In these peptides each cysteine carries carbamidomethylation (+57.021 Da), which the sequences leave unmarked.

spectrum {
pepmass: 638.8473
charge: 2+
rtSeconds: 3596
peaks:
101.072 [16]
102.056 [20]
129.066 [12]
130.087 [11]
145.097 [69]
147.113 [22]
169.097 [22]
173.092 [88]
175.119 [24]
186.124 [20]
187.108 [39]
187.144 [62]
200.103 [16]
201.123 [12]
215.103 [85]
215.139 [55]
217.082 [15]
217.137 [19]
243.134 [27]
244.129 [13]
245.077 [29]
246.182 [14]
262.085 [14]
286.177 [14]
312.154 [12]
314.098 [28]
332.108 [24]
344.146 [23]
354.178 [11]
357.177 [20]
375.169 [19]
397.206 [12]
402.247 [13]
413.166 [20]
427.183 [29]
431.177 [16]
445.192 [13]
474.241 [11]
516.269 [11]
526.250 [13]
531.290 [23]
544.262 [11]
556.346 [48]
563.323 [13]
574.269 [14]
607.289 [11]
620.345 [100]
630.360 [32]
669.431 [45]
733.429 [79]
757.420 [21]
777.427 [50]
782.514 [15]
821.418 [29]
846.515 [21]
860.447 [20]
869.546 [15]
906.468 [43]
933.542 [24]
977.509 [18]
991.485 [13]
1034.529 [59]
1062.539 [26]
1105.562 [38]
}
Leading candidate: VDESLIGGM[Oxidation]IVK
Estimated confidence: near certain, 99%
Modified residues: oxidation on M9 | Monoisotopic mass: 1275.6744 Da | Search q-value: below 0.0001 | Source protein: ATP synthase subunit delta (atpH, A1B8N7) | Taxon: Paracoccus denitrificans | Precursor neutral mass: 1275.680 Da
Fragment matches:
- E immonium, 102.06
- y1-NH3, 130.09
- y1, 147.11
- a2, 187.11
- b2, 215.10
- y2, 246.18
- internal-GGM[Oxidation], 262.09
- internal-DES-H2O, 314.10
- internal-DES, 332.11
- b3, 344.15
- internal-IGGM[Oxidation], 375.17
- b4-H2O, 413.17
- b4, 431.18
- internal-DESL, 445.19
- a5, 516.27
- b5-H2O, 526.25
- b5, 544.26
- y6-CH4SO, 556.35
- y5, 563.32
- y6, 620.35
- y7-CH4SO, 669.43
- y7, 733.43
- y8-CH4SO, 782.51
- y8, 846.52
- y9-CH4SO, 869.55
- y9, 933.54
Probably co-isolated: LENVTIDM[Oxidation]LGR (2+), giving y1 175.12, b2 243.13, b3 357.18, y5 607.29, y7 821.42, y9 1034.53

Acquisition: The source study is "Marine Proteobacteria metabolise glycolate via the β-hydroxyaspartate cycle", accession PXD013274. Species of origin: Paracoccus denitrificans PD1222. Conditions of this sample: strain: PD1222; material: cells; time: mid-exponential phase; extract: SDS lysate, tryptic peptides (SP3). Enzyme: trypsin. Data were collected on Q Exactive.